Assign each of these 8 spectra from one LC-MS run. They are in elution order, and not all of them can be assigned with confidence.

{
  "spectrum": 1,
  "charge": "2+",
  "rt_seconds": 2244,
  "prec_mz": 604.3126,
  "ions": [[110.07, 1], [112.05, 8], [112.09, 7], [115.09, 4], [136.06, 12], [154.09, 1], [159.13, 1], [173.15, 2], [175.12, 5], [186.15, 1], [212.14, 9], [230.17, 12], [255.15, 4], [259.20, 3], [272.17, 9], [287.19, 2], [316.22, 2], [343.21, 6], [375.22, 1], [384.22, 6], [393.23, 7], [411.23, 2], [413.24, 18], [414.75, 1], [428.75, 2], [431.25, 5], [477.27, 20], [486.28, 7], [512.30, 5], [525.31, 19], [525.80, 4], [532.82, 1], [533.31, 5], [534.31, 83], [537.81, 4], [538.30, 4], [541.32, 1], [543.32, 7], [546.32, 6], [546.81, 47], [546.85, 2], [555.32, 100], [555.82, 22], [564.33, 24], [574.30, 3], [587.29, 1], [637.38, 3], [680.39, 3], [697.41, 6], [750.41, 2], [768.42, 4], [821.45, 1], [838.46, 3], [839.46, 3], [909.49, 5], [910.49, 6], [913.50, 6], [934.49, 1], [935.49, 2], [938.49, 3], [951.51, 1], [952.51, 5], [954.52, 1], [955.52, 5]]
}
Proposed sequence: [+229.1629]-GGS[+79.9663]PTRAPR
Match confidence: near certain, 98%
Calculated monoisotopic mass: 1206.6073 Da; Share of listed intensity explained: 33%; Cleavages seen: 5 of 8; From protein: Myelin-associated oligodendrocyte basic protein (Mobp, Q9D2P8); Protein positions: 160-168
Peak identities: 175.12 [y1]; 272.17 [y2]; 343.21 [y3]; 697.41 [y6]; 287.19 [b1]; 255.15 [y2-NH3]; 680.39 [y6-NH3]; 413.24 [b3-H3PO4]; 384.22 [b6-H3PO4++]; 259.20 [a1]; 316.22 [a2]; 555.32 [prec-H3PO4++]; 112.09 [immonium R-NH3]; 230.17 [whole tag]

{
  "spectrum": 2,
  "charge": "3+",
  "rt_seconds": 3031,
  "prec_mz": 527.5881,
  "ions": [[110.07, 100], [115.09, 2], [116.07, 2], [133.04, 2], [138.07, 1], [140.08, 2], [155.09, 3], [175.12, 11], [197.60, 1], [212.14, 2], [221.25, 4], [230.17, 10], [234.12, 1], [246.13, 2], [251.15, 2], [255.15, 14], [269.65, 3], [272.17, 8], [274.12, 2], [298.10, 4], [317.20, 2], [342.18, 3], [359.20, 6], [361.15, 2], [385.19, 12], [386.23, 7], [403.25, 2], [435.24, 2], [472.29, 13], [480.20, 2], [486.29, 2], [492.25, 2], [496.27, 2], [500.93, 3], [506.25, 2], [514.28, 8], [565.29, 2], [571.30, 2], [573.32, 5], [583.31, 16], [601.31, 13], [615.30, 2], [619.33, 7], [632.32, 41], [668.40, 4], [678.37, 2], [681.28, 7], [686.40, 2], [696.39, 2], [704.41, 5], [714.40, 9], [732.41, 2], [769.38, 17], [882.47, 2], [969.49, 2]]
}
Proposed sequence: [+229.1629]-SS[+79.9663]QSLHC[+57.0215]LSPR
Match confidence: very likely, 95%
Calculated monoisotopic mass: 1579.7381 Da; Share of listed intensity explained: 78%; Cleavages seen: 9 of 10; From protein: Copine-6 (Cpne6, Q9Z140); Protein positions: 322-332
Peak identities: 175.12 [y1]; 272.17 [y2]; 359.20 [y3]; 472.29 [y4]; 632.32 [y5]; 769.38 [y6]; 385.19 [y6++]; 882.47 [y7]; 969.49 [y8]; 317.20 [b1]; 255.15 [y2-NH3]; 342.18 [y3-NH3]; 615.30 [y5-NH3]; 386.23 [b2-H3PO4]; 514.28 [b3-H3PO4]; 601.31 [b4-H3PO4]; 681.28 [b4-H2O]; 714.40 [b5-H3PO4]; 506.25 [b7-H3PO4++]; 246.13 [int(C[+57.0215]L-CO)]; 251.15 [int(LH)]; 274.12 [int(C[+57.0215]L)]; 298.10 [int(HC[+57.0215])]; 361.15 [int(C[+57.0215]LS)]; 110.07 [immonium H]; 133.04 [immonium C(cam)]; 230.17 [whole tag]

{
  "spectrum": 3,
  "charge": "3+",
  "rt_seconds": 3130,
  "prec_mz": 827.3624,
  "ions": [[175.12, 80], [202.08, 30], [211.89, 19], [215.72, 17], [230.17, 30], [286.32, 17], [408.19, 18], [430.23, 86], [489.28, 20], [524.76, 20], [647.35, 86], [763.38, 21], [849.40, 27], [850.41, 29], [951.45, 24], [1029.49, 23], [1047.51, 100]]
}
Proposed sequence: [+229.1629]-MSPM[+15.9949]GTAS[+79.9663]GSNSPTSDSASVQR
Match confidence: toss-up, 40%
Also possible: [+229.1629]-M[+15.9949]SPMGTASGSNS[+79.9663]PTSDSASVQR (long shot, 25%); [+229.1629]-M[+15.9949]S[+79.9663]PMGTASGSNSPTSDSASVQR (long shot, 5%); [+229.1629]-M[+15.9949]SPMGTAS[+79.9663]GSNSPTSDSASVQR (long shot, 5%)
The peaks do not settle the modification site.
From protein: AN1-type zinc finger protein 5 (Zfand5, O88878); Protein positions: 47-68
Peak identities for the leading candidate: 175.12 [y1]; 489.28 [y4]; 647.35 [y6]; 849.40 [y8]; 1047.51 [y10]; 850.41 [b6]; 1029.49 [y10-H2O]; 430.23 [b2-H2O]; 202.08 [int(SN)]; 230.17 [whole tag]

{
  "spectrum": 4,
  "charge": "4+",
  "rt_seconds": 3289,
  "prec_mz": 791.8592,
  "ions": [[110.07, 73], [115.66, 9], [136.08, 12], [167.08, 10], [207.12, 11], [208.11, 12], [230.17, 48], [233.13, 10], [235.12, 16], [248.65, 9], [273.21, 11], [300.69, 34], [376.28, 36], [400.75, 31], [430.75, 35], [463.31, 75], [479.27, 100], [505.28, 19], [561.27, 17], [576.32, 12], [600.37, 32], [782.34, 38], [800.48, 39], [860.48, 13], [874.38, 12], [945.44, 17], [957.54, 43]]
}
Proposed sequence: [+229.1629]-DTDSTGS[+79.9663]PDRDGM[+15.9949]PSPHEPPYHSK[+229.1629]
Match confidence: long shot, 35%
Also possible: [+229.1629]-DTDSTGSPDRDGM[+15.9949]PS[+79.9663]PHEPPYHSK[+229.1629] (long shot, 25%); [+229.1629]-DTDS[+79.9663]TGSPDRDGM[+15.9949]PSPHEPPYHSK[+229.1629] (long shot, 15%); [+229.1629]-DTDST[+79.9663]GSPDRDGM[+15.9949]PSPHEPPYHSK[+229.1629] (long shot, 10%)
The peaks do not settle the modification site.
From protein: Isoform 3 of SH3-containing GRB2-like protein 3-interacting protein 1 (Sgip1, Q8VD37-3); Protein positions: 21-44
Peak identities for the leading candidate: 376.28 [y1]; 463.31 [y2]; 600.37 [y3]; 300.69 [y3++]; 860.48 [y5]; 430.75 [y5++]; 957.54 [y6]; 479.27 [y6++]; 561.27 [b3]; 207.12 [int(PH-CO)]; 235.12 [int(PH)]; 110.07 [immonium H]; 136.08 [immonium Y]; 230.17 [whole tag]

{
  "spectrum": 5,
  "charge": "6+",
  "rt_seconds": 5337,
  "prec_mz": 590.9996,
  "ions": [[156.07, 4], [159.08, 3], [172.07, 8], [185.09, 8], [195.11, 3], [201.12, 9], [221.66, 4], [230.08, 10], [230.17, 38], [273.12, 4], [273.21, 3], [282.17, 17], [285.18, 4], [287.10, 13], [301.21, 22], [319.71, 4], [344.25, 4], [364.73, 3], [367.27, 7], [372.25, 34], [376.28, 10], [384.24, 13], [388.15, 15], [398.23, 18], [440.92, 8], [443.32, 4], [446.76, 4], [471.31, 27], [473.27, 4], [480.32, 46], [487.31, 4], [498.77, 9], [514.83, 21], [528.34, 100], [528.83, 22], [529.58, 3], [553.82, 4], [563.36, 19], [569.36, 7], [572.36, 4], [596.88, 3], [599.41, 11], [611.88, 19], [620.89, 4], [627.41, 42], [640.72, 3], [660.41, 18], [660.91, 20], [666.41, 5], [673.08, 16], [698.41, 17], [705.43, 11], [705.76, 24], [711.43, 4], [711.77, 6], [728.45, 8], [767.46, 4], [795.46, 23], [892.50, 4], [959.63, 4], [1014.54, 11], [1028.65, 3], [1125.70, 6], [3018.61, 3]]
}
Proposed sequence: [+229.1629]-AAVGVTGNDITTPPNK[+229.1629]EPPPS[+79.9663]PEK[+229.1629]K[+229.1629]
Match confidence: near certain, 99%
Calculated monoisotopic mass: 3539.9412 Da; Share of listed intensity explained: 75%; Cleavages seen: 12 of 24; From protein: Microtubule-associated protein 4 (Map4, P27546); Protein positions: 647-671
Peak identities: 376.28 [y1]; 367.27 [y2++]; 959.63 [y4]; 480.32 [y4++]; 440.92 [y7+++]; 473.27 [y8+++]; 301.21 [b1]; 372.25 [b2]; 471.31 [b3]; 528.34 [b4]; 627.41 [b5]; 728.45 [b6]; 1014.54 [b9]; 1028.65 [y5-H3PO4]; 514.83 [y5-H3PO4++]; 563.36 [y6-H3PO4++]; 611.88 [y7-H3PO4++]; 660.41 [y8-H3PO4++]; 767.46 [b7-H2O]; 273.21 [a1]; 344.25 [a2]; 443.32 [a3]; 599.41 [a5]; 159.08 [int(TG)]; 172.07 [int(GN)]; 195.11 [int(PP)]; 201.12 [int(VT)]; 230.08 [int(ND)]; 273.12 [int(TGN)]; 287.10 [int(GND)]; 388.15 [int(TGND)]; 487.31 [int(K[+229.1629]E)]; 569.36 [int(PNK[+229.1629])]; 666.41 [int(PPNK[+229.1629])]; 698.41 [int(PNK[+229.1629]E)]; 795.46 [int(PPNK[+229.1629]E)]; 230.17 [whole tag]; 660.91 [y8-H3PO4++ iso1]

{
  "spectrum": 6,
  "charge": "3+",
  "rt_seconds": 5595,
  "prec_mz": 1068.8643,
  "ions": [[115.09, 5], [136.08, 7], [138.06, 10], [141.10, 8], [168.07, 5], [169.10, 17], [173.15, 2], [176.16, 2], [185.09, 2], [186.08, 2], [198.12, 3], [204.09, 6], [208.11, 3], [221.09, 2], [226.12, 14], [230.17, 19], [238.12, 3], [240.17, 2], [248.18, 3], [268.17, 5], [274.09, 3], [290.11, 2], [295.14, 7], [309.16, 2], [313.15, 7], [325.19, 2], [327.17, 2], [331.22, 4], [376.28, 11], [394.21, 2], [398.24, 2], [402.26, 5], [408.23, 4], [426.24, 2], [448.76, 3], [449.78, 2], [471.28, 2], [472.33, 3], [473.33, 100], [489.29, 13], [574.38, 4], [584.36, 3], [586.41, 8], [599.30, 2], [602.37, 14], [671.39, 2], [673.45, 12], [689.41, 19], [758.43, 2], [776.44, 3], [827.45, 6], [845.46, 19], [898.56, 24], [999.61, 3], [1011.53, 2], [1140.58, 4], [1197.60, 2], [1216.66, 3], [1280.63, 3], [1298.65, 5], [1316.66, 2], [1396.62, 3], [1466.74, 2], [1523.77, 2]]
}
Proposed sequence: [+229.1629]-TASISSS[+79.9663]PSEGTPAVGSYGC[+57.0215]TPQSLPK[+229.1629]
Match confidence: very likely, 85%
Also possible: [+229.1629]-TASISSSPSEGT[+79.9663]PAVGSYGC[+57.0215]TPQSLPK[+229.1629] (long shot, 5%); [+229.1629]-TASISSSPS[+79.9663]EGTPAVGSYGC[+57.0215]TPQSLPK[+229.1629] (long shot, 5%)
The peaks do not settle the modification site.
Calculated monoisotopic mass: 3203.5463 Da; Share of listed intensity explained: 81%; Cleavages seen: 14 of 26; From protein: La-related protein 1 (Larp1, Q6ZQ58); Protein positions: 822-848
Peak identities for the leading candidate: 376.28 [y1]; 473.33 [y2]; 586.41 [y3]; 673.45 [y4]; 898.56 [y6]; 449.78 [y6++]; 999.61 [y7]; 1216.66 [y9]; 1523.77 [y12]; 331.22 [b1]; 402.26 [b2]; 489.29 [b3]; 602.37 [b4]; 689.41 [b5]; 776.44 [b6]; 471.28 [b3-H2O]; 584.36 [b4-H2O]; 671.39 [b5-H2O]; 758.43 [b6-H2O]; 845.46 [b7-H3PO4]; 1316.66 [b12-H3PO4]; 1396.62 [b12-H2O]; 574.38 [a4]; 141.10 [int(PA-CO)]; 169.10 [int(PA)]; 185.09 [int(PS)]; 198.12 [int(PQ-CO)]; 221.09 [int(YG)]; 226.12 [int(PQ)]; 268.17 [int(PAV)]; 295.14 [int(PQS-H2O)]; 309.16 [int(TPQ-H2O)]; 313.15 [int(PQS)]; 325.19 [int(PAVG)]; 327.17 [int(TPQ)]; 426.24 [int(PQSL)]; 136.08 [immonium Y]; 230.17 [whole tag]

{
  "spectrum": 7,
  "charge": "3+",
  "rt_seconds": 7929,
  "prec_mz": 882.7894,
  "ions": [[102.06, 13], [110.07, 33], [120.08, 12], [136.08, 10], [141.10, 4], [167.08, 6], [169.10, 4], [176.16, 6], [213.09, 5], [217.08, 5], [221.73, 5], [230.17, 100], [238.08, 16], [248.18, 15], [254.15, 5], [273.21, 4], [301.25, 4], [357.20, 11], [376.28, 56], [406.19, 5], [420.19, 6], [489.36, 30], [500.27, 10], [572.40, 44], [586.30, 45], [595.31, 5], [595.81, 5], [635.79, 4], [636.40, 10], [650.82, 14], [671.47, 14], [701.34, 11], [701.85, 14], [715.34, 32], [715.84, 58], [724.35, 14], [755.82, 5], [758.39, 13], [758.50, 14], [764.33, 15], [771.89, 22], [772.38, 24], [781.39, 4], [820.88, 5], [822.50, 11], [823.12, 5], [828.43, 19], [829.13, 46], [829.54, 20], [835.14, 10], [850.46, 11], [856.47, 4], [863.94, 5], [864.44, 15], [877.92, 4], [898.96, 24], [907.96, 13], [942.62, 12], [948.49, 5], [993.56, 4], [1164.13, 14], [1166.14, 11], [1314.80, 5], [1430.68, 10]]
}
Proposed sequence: [+229.1629]-S[+79.9663]NSGRELTDEEILASVM[+15.9949]IK[+229.1629]
Match confidence: likely, 65%
Also possible: [+229.1629]-SNS[+79.9663]GRELTDEEILASVM[+15.9949]IK[+229.1629] (long shot, 35%)
The peaks do not settle the modification site.
From protein: WD repeat-containing protein 44 (Wdr44, Q6NVE8); Protein positions: 344-362
Peak identities for the leading candidate: 376.28 [y1]; 489.36 [y2]; 636.40 [y3]; 822.50 [y5]; 406.19 [b5++]; 764.33 [b11++]; 820.88 [b12++]; 572.40 [y3-CH4SO]; 671.47 [y4-CH4SO]; 758.50 [y5-CH4SO]; 829.54 [y6-CH4SO]; 942.62 [y7-CH4SO]; 500.27 [b3-H3PO4]; 357.20 [b5-H3PO4++]; 586.30 [b9-H3PO4++]; 650.82 [b10-H3PO4++]; 715.34 [b11-H3PO4++]; 755.82 [b11-NH3++]; 771.89 [b12-H3PO4++]; 828.43 [b13-H3PO4++]; 863.94 [b14-H3PO4++]; 102.06 [immonium E]; 230.17 [whole tag]; 772.38 [b12-H3PO4++ iso1]

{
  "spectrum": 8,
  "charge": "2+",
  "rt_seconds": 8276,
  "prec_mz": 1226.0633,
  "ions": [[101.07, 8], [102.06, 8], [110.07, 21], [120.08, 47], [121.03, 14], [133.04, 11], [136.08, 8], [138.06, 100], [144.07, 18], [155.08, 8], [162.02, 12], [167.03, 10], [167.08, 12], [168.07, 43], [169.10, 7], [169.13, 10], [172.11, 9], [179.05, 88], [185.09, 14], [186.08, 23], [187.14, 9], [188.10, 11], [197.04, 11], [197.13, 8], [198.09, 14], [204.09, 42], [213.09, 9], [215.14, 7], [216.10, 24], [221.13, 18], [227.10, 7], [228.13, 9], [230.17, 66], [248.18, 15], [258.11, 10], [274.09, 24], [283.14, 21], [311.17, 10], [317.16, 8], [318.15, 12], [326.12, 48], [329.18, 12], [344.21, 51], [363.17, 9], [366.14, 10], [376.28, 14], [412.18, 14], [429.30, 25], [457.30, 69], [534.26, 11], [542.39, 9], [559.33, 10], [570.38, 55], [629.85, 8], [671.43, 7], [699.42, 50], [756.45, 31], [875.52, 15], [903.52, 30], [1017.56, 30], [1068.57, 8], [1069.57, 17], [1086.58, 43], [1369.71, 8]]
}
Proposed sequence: [+229.1629]-NLIEGFNS[+79.9663]PGQETTLNTFC[+57.0215]
Match confidence: likely, 75%
Also possible: [+229.1629]-NLIEGFNSPGQETT[+79.9663]LNTFC[+57.0215] (long shot, 10%); [+229.1629]-NLIEGFNSPGQET[+79.9663]TLNTFC[+57.0215] (long shot, 10%)
The peaks do not settle the modification site.
From protein: MAP7 domain-containing protein 2 (Map7d2, A2AG50); Protein positions: 763-781
Peak identities for the leading candidate: 179.05 [y1]; 326.12 [y2]; 344.21 [b1]; 457.30 [b2]; 570.38 [b3]; 699.42 [b4]; 756.45 [b5]; 903.52 [b6]; 1017.56 [b7]; 1086.58 [b8-H3PO4]; 429.30 [a2]; 542.39 [a3]; 671.43 [a4]; 875.52 [a6]; 155.08 [int(PG)]; 187.14 [int(TL-CO)]; 188.10 [int(NT-CO)]; 197.13 [int(TL-H2O)]; 198.09 [int(NT-H2O)]; 215.14 [int(TL)]; 216.10 [int(NT)]; 228.13 [int(LN)]; 258.11 [int(QE)]; 283.14 [int(PGQ)]; 311.17 [int(TLN-H2O)]; 329.18 [int(TLN)]; 363.17 [int(NTF)]; 412.18 [int(PGQE)]; 101.07 [immonium Q]; 102.06 [immonium E]; 120.08 [immonium F]; 133.04 [immonium C(cam)]; 230.17 [whole tag]

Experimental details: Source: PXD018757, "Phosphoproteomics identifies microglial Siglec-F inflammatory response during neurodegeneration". Biological source: Mus musculus. Conditions of this sample: method: TMT labelled, phosphopeptide enrichment, LC-MS/MS. The protein sample was treated with trypsin for digestion. Precursor fragmentation: HCD.